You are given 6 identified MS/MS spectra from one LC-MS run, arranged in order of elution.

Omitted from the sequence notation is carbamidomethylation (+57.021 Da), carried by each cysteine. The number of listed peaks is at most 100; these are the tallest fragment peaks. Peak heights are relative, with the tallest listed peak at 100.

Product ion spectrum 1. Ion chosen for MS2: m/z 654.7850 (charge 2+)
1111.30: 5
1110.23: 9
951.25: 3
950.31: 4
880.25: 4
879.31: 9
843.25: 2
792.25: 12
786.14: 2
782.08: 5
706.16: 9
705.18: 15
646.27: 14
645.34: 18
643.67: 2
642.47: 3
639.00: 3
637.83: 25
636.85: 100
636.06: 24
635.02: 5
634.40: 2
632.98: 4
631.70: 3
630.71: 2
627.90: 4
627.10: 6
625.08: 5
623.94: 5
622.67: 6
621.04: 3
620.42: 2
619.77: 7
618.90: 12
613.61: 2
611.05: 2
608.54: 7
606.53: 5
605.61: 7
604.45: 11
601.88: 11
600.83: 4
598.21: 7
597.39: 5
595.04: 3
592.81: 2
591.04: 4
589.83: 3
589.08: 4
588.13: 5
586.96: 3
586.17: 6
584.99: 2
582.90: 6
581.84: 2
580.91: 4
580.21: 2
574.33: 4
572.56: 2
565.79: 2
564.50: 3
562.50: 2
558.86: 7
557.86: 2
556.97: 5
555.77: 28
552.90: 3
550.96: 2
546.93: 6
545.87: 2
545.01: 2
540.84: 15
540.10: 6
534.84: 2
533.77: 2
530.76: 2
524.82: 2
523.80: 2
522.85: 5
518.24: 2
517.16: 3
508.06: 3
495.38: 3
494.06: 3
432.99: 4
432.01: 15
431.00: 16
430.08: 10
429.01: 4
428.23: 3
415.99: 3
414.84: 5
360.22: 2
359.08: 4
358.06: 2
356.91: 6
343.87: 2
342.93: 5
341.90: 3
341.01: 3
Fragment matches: 341.01: b3-H2O, 359.08: b3, 430.08: b4, 517.16: b5, 555.77: y10++, 586.17: b6-H2O, 705.18: y6, 706.16: y6 isotope, 792.25: y7, 879.31: y8, 880.25: y8 isotope, 950.31: y9, 951.25: y9 isotope, 1110.23: y10, 1111.30: y10 isotope
Proposed peptide: VVCASSPDGCTR
Match confidence: 99%

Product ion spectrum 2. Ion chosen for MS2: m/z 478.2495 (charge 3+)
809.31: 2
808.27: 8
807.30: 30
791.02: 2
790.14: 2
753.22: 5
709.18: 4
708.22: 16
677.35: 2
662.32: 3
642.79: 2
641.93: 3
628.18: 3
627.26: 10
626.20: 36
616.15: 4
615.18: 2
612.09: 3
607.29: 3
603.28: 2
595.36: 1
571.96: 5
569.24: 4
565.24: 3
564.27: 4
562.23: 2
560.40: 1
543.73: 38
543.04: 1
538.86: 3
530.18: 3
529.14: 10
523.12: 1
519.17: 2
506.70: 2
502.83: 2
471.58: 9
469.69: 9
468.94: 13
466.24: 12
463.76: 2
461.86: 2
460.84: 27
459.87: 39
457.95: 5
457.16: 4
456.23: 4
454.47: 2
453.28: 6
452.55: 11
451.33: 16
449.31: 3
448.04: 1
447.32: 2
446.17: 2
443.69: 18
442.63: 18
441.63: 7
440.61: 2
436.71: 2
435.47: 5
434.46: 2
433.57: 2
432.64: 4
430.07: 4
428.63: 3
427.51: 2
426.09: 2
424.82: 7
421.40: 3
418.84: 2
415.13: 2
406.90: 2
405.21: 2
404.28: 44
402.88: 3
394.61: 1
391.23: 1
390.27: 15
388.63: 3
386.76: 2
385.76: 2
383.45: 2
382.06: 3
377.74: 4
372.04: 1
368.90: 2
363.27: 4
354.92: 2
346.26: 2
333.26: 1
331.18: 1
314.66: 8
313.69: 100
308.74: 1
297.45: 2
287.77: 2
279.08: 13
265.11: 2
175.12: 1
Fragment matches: 313.69: y5++, 404.28: b8++, 443.69: b9-H2O++, 529.14: y4, 530.18: y4 isotope, 626.20: y5, 627.26: y5 isotope, 708.22: b7, 709.18: b7 isotope, 807.30: b8, 808.27: b8 isotope
Proposed peptide: SPPQLANVPPPCR
Match confidence: 90%

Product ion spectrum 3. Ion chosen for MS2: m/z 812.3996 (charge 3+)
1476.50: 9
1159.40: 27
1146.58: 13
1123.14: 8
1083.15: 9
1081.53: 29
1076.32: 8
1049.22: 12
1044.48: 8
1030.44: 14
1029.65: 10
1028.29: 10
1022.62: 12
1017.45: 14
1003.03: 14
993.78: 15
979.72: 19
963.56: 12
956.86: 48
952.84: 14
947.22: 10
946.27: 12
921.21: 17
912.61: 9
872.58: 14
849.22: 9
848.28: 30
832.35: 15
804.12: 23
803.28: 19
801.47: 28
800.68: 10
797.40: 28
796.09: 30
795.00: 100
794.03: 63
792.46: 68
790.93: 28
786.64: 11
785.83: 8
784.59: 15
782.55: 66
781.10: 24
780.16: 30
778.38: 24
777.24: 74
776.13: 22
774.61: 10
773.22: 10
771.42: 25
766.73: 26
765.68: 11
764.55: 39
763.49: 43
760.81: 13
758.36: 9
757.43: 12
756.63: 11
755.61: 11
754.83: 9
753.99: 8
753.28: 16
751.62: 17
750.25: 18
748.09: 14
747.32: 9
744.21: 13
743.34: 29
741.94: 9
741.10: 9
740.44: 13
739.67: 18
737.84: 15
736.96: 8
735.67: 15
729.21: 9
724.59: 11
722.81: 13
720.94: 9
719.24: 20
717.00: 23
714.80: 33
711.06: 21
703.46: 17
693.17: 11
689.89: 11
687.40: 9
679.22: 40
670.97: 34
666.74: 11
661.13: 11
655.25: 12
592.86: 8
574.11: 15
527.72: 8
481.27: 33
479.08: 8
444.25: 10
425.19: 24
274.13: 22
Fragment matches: 274.13: y2, 479.08: b9++, 481.27: y8++, 737.84: b14++, 739.67: y13++, 773.22: b7, 794.03: b15++, 848.28: y7, 849.22: y7 isotope, 952.84: y17++ or b18++, 1044.48: b10, 1076.32: y9, 1081.53: b20++, 1159.40: b11
Proposed peptide: GYRPGIELASDEADIGMKEEVR
Match confidence: 99%

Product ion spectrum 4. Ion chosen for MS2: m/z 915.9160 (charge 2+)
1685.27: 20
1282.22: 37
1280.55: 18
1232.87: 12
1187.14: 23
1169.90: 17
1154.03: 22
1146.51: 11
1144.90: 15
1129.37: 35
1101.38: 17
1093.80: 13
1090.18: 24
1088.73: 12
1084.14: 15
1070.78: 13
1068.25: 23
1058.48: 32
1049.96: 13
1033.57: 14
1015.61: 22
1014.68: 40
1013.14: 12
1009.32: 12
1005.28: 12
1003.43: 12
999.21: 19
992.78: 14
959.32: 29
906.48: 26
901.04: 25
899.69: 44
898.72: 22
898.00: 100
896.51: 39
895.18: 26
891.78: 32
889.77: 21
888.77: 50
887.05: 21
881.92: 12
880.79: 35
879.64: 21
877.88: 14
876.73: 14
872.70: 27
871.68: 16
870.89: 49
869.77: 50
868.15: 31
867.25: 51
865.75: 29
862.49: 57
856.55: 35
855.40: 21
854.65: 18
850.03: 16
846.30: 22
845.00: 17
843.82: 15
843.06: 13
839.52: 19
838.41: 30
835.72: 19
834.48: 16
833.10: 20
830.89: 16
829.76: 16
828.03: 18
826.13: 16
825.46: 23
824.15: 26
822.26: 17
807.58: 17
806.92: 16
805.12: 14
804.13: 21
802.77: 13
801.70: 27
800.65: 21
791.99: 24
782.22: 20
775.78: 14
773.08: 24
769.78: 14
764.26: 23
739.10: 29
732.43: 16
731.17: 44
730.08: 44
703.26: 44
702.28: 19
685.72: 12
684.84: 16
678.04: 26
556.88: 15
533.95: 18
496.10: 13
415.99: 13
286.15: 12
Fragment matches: 415.99: y4-NH3, 533.95: y5, 702.28: b5, 730.08: y7, 773.08: b6, 834.48: y15++, 855.40: b7-NH3, 959.32: y9, 1058.48: y10, 1101.38: b9, 1129.37: y11
Proposed peptide: YNFNYAVNDPVTGDNK
Match confidence: 90%

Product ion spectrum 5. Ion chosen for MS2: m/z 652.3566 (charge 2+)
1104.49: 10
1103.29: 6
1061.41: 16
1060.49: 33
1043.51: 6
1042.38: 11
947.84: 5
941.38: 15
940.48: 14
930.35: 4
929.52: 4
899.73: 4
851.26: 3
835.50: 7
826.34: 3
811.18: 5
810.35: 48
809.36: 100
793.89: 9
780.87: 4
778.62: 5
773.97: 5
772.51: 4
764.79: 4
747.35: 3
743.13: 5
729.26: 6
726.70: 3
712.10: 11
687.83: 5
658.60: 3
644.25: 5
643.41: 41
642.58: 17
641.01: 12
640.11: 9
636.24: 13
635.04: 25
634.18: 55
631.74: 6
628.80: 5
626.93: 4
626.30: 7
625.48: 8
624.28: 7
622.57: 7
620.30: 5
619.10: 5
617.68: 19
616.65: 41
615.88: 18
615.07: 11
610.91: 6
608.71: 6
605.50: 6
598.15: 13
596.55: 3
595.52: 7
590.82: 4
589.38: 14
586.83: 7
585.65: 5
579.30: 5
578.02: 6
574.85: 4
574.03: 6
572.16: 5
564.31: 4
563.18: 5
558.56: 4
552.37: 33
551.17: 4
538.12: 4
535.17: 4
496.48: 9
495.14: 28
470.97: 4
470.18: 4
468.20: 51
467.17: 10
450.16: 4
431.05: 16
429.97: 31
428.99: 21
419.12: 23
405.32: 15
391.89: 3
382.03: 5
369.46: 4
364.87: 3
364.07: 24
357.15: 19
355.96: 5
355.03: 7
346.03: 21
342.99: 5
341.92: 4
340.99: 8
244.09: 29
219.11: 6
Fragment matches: 244.09: y2, 346.03: b3-H2O, 357.15: y3, 364.07: b3, 405.32: y7++, 467.17: a4, 470.18: y4, 495.14: b4, 552.37: y9++, 643.41: prec-H2O++, 809.36: y7, 810.35: y7 isotope, 930.35: b8-NH3, 940.48: y8, 1042.38: b9-H2O, 1060.49: b9, 1061.41: b9 isotope
Proposed peptide: LSYMPNQLLPK
Match confidence: 99%

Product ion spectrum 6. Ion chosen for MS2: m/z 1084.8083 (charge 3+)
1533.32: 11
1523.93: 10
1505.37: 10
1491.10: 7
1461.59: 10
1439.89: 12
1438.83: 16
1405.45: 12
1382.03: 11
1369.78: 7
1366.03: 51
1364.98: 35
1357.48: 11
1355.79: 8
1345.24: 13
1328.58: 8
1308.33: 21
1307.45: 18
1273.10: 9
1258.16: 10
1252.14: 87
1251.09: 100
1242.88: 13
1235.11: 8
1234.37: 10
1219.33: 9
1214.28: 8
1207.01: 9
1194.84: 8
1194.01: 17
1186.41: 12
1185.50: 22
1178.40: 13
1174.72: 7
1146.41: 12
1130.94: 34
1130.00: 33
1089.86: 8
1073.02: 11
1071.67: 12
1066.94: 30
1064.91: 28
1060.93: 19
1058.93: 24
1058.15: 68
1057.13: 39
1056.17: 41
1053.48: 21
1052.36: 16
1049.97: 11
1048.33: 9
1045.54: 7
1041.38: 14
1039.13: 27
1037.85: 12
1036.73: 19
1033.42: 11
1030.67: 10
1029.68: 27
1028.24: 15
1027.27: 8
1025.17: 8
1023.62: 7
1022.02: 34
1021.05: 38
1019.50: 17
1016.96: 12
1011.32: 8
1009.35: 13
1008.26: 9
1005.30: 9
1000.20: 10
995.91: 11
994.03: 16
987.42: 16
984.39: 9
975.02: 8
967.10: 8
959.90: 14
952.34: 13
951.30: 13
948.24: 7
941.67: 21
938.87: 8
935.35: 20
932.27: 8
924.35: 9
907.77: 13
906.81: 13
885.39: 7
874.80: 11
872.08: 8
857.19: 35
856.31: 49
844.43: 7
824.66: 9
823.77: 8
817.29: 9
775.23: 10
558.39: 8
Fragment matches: 856.31: y14++, 872.08: y22+++, 906.81: y15++, 1021.05: y17++, 1056.17: y27+++ or y18++, 1130.00: y19++, 1130.94: b20++, 1194.01: y20++, 1251.09: y21++, 1364.98: y23++, 1438.83: y24++
Proposed peptide: STSTFDINQFADLTPEEFDTM(+15.99)NGFKPHM(+15.99)
Match confidence: 85%

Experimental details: Sample organism: Pieris rapae rapae. Sperm from ejaculatory duct separated by panning in PBS with protease inhibitor, pelleted; tryptic peptides on 50 cm PepMap C18, 240 min gradient, Orbitrap Fusion Lumos DDA positive mode, CID MS2; label-free quantification in Proteome Discoverer 2.4. Peptides were generated by digestion with trypsin. Instrument: Orbitrap Fusion Lumos (fragmentation by CID). MS2 resolution: low (0.5 m/z tolerance).